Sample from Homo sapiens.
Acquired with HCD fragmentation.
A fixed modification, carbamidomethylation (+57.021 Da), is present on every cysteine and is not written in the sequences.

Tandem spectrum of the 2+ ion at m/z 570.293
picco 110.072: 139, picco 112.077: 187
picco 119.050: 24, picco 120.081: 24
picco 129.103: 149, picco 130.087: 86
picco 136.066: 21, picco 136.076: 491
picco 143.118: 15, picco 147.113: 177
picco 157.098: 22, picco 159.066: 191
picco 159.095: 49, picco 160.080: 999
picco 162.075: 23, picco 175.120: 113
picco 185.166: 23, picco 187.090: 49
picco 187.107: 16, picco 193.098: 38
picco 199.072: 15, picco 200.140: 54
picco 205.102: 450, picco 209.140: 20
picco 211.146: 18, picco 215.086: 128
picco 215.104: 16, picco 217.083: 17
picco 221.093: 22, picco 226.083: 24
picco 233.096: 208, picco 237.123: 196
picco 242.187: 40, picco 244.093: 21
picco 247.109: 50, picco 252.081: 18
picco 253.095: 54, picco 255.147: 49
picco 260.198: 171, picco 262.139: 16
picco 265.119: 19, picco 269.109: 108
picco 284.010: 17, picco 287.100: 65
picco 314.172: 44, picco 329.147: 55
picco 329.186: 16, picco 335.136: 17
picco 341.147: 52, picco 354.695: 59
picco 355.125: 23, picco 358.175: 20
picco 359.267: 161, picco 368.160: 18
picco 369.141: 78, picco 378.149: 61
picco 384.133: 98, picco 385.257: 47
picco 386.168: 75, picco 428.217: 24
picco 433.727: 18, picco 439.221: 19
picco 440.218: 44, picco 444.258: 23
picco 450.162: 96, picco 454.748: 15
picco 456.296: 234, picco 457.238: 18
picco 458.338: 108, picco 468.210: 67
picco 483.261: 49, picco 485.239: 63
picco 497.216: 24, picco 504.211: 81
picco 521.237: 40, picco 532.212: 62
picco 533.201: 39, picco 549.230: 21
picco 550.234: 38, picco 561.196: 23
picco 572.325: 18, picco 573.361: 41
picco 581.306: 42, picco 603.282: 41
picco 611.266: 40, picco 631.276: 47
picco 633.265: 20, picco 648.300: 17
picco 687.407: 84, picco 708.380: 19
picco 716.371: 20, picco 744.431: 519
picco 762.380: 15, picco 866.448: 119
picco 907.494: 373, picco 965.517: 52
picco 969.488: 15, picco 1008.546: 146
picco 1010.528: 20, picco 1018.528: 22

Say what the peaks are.
147.113: y1, 260.198: y2, 359.267: y3, 458.338: y4, 573.361: y5, 687.407: y6, 744.431: y7, 907.494: y8, 1008.546: y9, 233.096: b2, 129.103: y1-H2O, 130.087: y1-NH3, 242.187: y2-H2O, 215.086: b2-H2O, 378.149: b3-H2O, 205.102: a2, 287.100: internal-GND, 314.172: internal-DVV, 329.147: internal-NDV, 335.136: internal-YGN, 386.168: internal-GNDV, 428.217: internal-NDVV, 450.162: internal-YGND, 136.076: imm Y

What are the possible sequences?
MTYGNDVVLK - high

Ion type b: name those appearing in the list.
b2.